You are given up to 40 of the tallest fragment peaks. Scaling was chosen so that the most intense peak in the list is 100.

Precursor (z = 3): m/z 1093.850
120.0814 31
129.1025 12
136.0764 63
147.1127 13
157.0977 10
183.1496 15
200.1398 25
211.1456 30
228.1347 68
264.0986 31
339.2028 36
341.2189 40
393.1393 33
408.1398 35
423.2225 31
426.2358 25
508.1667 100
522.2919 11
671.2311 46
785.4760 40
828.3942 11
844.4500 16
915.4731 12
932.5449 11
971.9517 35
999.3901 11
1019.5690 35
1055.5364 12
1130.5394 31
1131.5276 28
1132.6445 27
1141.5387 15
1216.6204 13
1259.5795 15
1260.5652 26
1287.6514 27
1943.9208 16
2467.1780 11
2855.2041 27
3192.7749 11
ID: [Carbamyl]-GYEDYLQSPLQPLMDNLESQTYEVFEK - 0.90
Modifications: carbamylation on the N-terminus | Share of listed intensity explained: 64% | Protein match: Protein arginine N-methyltransferase 5 (PRMT5, O14744) | Residues: 303-329
Fragment annotation: 120.08 = imm(F), 129.10 = y1-18, 136.08 = imm(Y), 147.11 = y1, 183.15 = PL-28 internal, 200.14 = NL-28 internal, 211.15 = PL internal, 228.13 = NL internal, 264.10 = b2, 339.20 = PLQ internal, 393.14 = b3, 408.14 = YED internal, 423.22 = y3, 426.24 = LQSP internal, 508.17 = b4, 522.29 = y4, 671.23 = b5, 971.95 = y16^2, 999.39 = b8, 1130.54 = y9, 1259.58 = y10

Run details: Sample: Homo sapiens. enzyme=trypsin. Spectra were acquired by HCD fragmentation.